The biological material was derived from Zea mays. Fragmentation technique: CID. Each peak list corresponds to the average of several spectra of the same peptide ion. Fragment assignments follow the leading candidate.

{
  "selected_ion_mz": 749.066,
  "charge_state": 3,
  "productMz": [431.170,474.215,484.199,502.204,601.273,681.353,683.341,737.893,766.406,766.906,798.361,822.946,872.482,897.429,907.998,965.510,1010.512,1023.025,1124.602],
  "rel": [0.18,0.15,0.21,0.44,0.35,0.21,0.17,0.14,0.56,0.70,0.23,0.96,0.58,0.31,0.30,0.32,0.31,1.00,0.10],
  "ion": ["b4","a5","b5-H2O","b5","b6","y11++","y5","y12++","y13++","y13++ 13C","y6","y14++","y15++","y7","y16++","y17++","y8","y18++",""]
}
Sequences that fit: {"SLDDAVLGITHIIVDEIHER": "99%"}
Mods: none | Formula: C98H161N27O33 | Calculated monoisotopic mass: 2244.1750 Da | Intensity explained: 99% | Residues whose order the peaks leave open: S1-L2, T10-I12, E16-R20